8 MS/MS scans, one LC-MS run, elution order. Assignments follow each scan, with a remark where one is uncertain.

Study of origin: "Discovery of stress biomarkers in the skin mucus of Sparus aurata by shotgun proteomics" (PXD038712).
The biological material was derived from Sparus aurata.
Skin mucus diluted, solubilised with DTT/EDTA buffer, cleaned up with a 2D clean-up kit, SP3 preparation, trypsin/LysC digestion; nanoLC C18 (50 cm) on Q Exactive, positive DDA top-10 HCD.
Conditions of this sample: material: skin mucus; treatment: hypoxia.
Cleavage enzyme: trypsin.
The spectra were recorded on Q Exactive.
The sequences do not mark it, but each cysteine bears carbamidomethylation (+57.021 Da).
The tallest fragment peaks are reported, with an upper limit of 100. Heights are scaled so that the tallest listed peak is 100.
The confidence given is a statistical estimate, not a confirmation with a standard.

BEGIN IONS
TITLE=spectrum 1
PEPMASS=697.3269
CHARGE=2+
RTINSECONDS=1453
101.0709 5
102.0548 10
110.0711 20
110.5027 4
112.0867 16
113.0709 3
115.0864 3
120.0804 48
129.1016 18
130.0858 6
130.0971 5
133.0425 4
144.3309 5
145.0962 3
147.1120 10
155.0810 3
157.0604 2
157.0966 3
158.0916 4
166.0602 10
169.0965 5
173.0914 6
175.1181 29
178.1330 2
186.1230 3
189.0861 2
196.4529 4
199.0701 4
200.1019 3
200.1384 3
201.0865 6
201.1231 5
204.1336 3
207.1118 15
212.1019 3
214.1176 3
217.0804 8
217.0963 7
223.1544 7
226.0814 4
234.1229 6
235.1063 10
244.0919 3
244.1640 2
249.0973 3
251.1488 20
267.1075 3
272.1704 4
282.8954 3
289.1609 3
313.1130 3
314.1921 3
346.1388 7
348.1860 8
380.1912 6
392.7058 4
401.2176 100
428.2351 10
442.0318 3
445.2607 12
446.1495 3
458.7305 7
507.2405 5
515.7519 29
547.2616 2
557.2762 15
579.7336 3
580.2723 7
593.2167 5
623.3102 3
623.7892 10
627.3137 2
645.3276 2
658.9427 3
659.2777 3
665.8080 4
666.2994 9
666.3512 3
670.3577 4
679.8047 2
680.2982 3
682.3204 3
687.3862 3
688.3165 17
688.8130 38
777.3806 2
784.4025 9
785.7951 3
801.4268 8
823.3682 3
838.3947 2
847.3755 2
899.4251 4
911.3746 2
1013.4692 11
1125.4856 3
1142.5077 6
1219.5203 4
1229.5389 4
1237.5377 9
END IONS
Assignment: FSENDNLENRR, firm, 99%
Molecular formula: C56H88N20O22 | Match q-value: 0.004 | Neutral mass: 1392.639 Da | Order taken from the database: L7-E8, N9-R10
Ion assignments: 102.0548 imm. E, 112.0867 imm. R-NH3, 120.0804 imm. F, 158.0916 y1-NH3, 175.1181 y1, 189.0861 int. SE-CO, 199.0701 int. SE-H2O, 207.1118 a2, 217.0804 int. SE, 217.0963 b2-H2O, 226.0814 int. EN-H2O, 235.1063 b2, 244.0919 int. EN, 314.1921 y2-NH3, 346.1388 b3-H2O, 392.7058 y6-NH3²⁺, 401.2176 y6²⁺, 428.2351 y3-NH3, 445.2607 y3, 446.1495 int. SEND, 458.7305 y7²⁺, 507.2405 y8-NH3²⁺, 515.7519 y8²⁺, 557.2762 y4-NH3, 580.2723 y9²⁺, 593.2167 b5, 623.7892 y10²⁺, 670.3577 y5-NH3, 687.3862 y5, 688.3165 parent-H2O²⁺, 688.8130 parent-NH3²⁺, 784.4025 y6-NH3, 801.4268 y6, 899.4251 y7-NH3, 1013.4692 y8-NH3, 1142.5077 y9-NH3, 1219.5203 b10, 1229.5389 y10-NH3
Another precursor seems to contribute: LHETAAM(+15.99)AAQHSM(+15.99)VDDGSGK/3 at m/z 696.64, with 147.1120 y1, 204.1336 y2, 251.1488 b2, 348.1860 y4, 380.1912 b3, 623.3102 b6, 911.3746 y9

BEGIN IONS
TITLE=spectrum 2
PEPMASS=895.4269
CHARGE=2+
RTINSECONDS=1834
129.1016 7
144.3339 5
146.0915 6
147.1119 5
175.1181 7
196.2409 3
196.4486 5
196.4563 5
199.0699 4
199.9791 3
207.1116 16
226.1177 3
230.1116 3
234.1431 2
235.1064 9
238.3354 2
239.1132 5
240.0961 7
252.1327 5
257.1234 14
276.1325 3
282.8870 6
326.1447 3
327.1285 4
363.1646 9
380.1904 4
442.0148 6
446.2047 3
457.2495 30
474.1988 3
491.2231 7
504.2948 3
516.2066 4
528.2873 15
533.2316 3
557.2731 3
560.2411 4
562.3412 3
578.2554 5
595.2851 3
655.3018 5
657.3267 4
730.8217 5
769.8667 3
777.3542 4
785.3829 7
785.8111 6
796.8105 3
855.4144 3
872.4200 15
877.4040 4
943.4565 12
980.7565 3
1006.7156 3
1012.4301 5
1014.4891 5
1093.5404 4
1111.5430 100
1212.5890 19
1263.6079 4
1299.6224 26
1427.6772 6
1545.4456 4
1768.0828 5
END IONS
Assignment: SFQQSTPAASQEAPGQR, firm, 99%
Molecular formula: C74H116N24O28 | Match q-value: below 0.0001 | Neutral mass: 1788.839 Da | Order taken from the database: S1-F2, P14-Q16
Ion assignments: 175.1181 y1, 207.1116 a2, 226.1177 int. APG, 230.1116 int. AAS, 235.1064 b2, 257.1234 int. QQ, 276.1325 int. FQ, 363.1646 b3, 457.2495 y4, 474.1988 b4-NH3, 491.2231 b4, 528.2873 y5, 560.2411 b5-H2O, 578.2554 b5, 657.3267 y6, 769.8667 y15-NH3²⁺, 785.3829 y7, 872.4200 y8, 943.4565 y9, 1014.4891 y10, 1093.5404 y11-H2O, 1111.5430 y11, 1212.5890 y12, 1299.6224 y13, 1427.6772 y14

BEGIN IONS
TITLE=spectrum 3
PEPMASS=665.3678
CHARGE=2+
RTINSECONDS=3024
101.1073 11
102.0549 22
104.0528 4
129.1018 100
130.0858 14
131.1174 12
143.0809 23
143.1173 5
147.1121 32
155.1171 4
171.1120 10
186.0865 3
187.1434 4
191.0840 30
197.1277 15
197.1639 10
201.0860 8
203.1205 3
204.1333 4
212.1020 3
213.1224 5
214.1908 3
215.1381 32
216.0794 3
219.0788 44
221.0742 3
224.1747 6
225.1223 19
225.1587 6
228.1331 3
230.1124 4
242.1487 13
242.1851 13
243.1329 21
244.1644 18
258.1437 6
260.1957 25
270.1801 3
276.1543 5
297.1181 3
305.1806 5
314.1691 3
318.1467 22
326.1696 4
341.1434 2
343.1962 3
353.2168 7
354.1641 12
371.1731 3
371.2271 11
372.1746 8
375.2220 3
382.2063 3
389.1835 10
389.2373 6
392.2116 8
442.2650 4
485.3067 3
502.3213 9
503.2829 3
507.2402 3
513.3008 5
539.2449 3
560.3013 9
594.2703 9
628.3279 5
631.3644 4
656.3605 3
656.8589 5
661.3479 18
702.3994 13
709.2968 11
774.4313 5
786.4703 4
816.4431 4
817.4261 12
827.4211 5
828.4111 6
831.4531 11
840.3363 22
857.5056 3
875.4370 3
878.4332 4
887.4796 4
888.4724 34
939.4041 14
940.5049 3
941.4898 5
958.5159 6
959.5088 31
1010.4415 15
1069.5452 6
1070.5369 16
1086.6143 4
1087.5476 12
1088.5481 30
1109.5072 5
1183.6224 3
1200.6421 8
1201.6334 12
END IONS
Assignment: KNFNSVHKDIK, fair, 80%; another sequence or form, speculative, 20%
Neutral mass: 1328.721 Da
Ion assignments: 101.1073 a1, 129.1018 y1-H2O, 130.0858 y1-NH3, 147.1121 y1, 242.1851 y2-H2O, 260.1957 y2, 375.2220 y3, 485.3067 y4-H2O, 656.3605 parent-H2O²⁺, 656.8589 parent-NH3²⁺, 827.4211 b7, 940.5049 y8, 1070.5369 b9, 1183.6224 b10, 1201.6334 y10
Another precursor seems to contribute: SMVAVMDSDSTGK/2 at m/z 664.30, with 204.1333 y2, 219.0788 b2, 305.1806 y3, 318.1467 b3, 389.1835 b4, 392.2116 y4, 507.2402 y5, 594.2703 y6, 709.2968 y7, 840.3363 y8, 939.4041 y9, 1010.4415 y10, 1109.5072 y11

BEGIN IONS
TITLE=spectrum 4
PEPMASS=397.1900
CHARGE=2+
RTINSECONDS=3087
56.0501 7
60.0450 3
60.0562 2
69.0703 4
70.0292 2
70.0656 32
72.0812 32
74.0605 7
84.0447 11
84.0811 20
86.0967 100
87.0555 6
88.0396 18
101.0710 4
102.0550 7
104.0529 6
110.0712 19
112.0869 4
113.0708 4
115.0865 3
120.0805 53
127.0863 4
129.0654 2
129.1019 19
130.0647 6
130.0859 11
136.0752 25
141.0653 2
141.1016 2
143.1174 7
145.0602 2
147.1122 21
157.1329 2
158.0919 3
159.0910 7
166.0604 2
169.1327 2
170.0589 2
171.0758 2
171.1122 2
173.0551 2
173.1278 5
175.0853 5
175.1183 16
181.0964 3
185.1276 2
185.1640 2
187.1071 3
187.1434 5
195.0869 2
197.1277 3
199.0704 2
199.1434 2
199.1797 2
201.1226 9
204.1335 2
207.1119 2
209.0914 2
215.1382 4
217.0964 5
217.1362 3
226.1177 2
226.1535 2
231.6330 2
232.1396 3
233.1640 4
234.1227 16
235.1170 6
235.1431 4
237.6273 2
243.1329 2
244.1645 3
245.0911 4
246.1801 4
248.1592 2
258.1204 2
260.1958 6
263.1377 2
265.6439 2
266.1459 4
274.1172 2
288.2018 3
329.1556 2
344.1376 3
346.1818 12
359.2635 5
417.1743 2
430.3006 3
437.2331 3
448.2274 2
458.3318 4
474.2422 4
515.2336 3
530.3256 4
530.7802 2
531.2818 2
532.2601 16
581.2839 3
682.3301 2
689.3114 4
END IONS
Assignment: no confident match
Neutral mass: 792.365 Da

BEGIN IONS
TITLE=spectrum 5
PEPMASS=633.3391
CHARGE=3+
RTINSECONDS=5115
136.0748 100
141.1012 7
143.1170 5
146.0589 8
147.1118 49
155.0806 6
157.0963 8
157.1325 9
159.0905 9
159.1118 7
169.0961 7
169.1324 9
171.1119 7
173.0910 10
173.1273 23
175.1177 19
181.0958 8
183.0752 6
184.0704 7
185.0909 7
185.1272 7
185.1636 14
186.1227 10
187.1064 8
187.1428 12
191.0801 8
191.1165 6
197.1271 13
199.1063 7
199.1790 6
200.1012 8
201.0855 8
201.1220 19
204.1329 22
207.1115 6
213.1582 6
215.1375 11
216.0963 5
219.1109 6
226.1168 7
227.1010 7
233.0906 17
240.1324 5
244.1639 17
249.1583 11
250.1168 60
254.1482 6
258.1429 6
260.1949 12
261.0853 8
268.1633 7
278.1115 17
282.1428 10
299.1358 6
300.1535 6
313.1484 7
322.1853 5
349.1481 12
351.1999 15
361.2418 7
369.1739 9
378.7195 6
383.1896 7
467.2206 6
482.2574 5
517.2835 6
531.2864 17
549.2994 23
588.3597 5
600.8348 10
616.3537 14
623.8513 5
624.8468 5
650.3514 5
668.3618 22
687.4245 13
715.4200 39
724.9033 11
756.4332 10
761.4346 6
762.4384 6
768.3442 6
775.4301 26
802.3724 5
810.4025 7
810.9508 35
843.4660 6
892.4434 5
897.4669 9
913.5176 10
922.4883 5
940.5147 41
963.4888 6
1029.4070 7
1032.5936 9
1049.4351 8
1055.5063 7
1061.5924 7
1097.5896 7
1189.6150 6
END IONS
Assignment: NYATISGLRPATEYTIK, firm, 99%
Molecular formula: C85H136N22O27 | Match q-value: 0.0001 | Neutral mass: 1896.995 Da | Order taken from the database: N1-Y2, G7-R9, P10-Y14
Ion assignments: 136.0748 imm. Y, 147.1118 y1, 240.1324 int. ISG-H2O, 250.1168 a2, 258.1429 int. ISG, 260.1949 y2, 261.0853 b2-NH3, 278.1115 b2, 349.1481 b3, 361.2418 y3, 531.2864 y9-NH3²⁺, 624.8468 y11²⁺, 668.3618 y12²⁺, 724.9033 y13²⁺, 775.4301 y14²⁺, 810.9508 y15²⁺, 922.4883 y8
Another precursor seems to contribute: RFVNVVPTFGK/2 at m/z 632.36, with 204.1329 y2, 351.1999 y3, 517.2835 b4, 549.2994 y5, 616.3537 b5, 715.4200 b6, 913.5176 b8

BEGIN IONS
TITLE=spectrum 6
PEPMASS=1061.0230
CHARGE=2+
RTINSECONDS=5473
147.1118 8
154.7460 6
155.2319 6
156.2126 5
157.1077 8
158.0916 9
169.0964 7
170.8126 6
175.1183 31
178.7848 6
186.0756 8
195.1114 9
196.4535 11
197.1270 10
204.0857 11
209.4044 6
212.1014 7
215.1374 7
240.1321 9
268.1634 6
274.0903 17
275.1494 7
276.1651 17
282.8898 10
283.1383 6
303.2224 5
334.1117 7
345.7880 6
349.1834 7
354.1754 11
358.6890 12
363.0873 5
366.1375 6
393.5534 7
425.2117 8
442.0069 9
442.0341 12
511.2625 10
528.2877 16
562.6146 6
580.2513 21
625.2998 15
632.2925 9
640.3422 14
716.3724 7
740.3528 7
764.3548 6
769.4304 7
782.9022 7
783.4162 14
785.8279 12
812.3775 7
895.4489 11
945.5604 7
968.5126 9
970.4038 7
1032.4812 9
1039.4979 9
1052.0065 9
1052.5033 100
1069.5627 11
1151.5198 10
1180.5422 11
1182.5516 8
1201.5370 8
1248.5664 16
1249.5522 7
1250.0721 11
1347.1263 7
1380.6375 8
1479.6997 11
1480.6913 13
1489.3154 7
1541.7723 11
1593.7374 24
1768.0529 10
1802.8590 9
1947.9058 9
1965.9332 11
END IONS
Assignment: RYMEAQCLTGGLVNPAGAGR, good, 90%
Molecular formula: C88H145N29O28S2 | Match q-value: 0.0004 | Neutral mass: 2120.031 Da | Order taken from the database: R1-E4, A5-L8, G10-L12, P15-G19
Ion assignments: 157.1077 y1-H2O, 158.0916 y1-NH3, 175.1183 y1, 283.1383 int. NPA, 354.1754 int. PAGAG, 511.2625 y6-NH3, 528.2877 y6, 580.2513 b4, 625.2998 y7-NH3, 740.3528 b13²⁺, 968.5126 y11, 1052.0065 parent-H2O²⁺, 1052.5033 parent-NH3²⁺, 1069.5627 y12, 1249.5522 b11-H2O, 1380.6375 b12, 1479.6997 b13, 1480.6913 b13 13C, 1541.7723 y16, 1593.7374 b14, 1947.9058 y19-NH3

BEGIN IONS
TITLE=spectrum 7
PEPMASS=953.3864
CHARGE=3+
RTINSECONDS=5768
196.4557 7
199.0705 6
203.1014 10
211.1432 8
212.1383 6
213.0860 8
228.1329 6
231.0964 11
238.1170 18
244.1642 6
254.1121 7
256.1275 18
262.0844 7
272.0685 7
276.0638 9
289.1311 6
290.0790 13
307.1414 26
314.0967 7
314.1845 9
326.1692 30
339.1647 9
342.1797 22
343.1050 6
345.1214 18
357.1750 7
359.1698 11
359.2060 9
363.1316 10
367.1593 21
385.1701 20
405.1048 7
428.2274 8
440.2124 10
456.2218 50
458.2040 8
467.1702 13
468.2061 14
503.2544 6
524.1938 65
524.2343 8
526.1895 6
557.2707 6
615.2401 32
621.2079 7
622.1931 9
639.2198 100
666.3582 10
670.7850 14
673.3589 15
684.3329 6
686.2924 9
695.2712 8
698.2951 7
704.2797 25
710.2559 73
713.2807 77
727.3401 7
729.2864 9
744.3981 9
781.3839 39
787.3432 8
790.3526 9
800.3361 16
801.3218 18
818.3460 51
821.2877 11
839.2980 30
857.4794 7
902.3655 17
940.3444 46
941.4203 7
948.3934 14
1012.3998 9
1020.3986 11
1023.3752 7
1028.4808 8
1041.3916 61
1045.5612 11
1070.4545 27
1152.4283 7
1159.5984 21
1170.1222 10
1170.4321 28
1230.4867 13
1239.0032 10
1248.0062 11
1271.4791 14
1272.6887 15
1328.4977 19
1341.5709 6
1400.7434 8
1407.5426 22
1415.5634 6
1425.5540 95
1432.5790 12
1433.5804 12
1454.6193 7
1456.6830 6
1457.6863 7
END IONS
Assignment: no confident match
Neutral mass: 2857.137 Da

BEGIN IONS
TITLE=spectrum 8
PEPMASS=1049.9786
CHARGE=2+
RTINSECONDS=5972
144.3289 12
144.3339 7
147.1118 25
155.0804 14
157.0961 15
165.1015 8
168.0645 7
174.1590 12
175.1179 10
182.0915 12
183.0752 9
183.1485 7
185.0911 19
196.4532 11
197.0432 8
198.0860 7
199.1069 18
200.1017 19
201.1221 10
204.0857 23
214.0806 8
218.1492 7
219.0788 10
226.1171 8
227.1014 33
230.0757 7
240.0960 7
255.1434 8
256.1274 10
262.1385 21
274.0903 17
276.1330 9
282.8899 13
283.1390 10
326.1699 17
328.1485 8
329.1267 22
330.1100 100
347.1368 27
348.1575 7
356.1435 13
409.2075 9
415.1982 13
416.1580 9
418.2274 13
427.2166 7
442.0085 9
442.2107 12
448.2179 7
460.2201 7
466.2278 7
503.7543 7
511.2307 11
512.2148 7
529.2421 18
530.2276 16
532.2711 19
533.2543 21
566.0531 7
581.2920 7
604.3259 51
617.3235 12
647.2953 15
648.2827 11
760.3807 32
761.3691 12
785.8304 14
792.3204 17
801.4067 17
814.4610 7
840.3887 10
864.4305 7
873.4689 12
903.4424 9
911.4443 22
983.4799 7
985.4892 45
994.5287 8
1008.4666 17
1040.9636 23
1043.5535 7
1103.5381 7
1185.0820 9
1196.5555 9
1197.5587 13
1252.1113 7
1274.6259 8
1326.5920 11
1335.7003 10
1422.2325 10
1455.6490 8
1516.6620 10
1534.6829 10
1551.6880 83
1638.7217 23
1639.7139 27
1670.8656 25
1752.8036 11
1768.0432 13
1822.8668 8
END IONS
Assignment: unassigned
Neutral mass: 2097.943 Da